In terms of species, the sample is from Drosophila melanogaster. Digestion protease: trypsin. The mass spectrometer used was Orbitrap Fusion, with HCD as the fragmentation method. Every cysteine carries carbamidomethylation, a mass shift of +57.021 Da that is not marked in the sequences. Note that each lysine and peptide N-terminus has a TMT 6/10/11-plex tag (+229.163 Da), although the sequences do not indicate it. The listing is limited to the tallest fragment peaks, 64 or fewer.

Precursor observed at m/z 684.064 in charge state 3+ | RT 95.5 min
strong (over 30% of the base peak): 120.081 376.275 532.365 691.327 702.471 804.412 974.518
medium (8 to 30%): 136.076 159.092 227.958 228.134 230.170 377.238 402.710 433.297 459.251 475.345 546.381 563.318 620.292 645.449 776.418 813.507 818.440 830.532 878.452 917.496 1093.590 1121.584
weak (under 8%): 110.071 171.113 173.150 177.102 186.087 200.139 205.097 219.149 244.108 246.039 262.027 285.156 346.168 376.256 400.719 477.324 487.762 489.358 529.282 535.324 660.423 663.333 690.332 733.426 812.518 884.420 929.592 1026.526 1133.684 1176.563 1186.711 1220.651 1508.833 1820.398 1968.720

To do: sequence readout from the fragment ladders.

The neutral mass of the precursor (m/z 684.064, 3+) is 2049.170 Da.

For the y series, read from the C-terminus and start from water plus a proton (19.018):
y1 376.275: +357.257 = K(+229.16)
y2 475.345: +99.070 = V
y3 532.365: +57.020 = G
y4 645.449: +113.084 = L/I
y5 702.471: +57.022 = G
y6 830.532: +128.061 = Q
y7 929.592: +99.060 = V
y9 1133.684: +204.092 = a gap that fits F + G (order open)
From the final y ion to the full peptide (MH+): 916.49 = residues left unassigned

b fragments, read from the N-terminus, starting with one proton (1.007):
b(n) 620.292: +619.285 = residues left unassigned
b(n) 691.327: +71.035 = A
b(n) 804.412: +113.085 = L/I
b(n) 917.496: +113.084 = L/I
b(n) 974.518: +57.022 = G
b(n) 1121.584: +147.066 = F
b(n) 1220.651: +99.067 = V

What the steps support is [gap 619.285]ALLGFVQGLGVK; they leave the rest open. Each L may be isoleucine.

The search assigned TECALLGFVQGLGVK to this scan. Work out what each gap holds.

Gap 619.285 -> [+229.1629]-TEC[+57.0215] (619.284)
Calculated mass 2049.170 Da; observed 2049.170 Da.

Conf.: near certain, 99%
Peak identities: 120.081: immonium F; 804.412: b5; 974.518: b7; 532.365: y3; 376.275: y1; 691.327: b4; 702.471: y5; 917.496: b6; 230.170: tag ion; 1121.584: b8; 830.532: y6; 813.507: y6-NH3; 475.345: y2; 645.449: y4; 620.292: b3; 776.418: a5; 1093.590: a8; 228.134: int VQ; 186.087: int QG; 1220.651: b9; 205.097: int GF; 663.333: a4; 929.592: y7; 177.102: int GF-CO; 285.156: int VQG; 200.139: int VQ-CO; 171.113: int LG; 1133.684: y9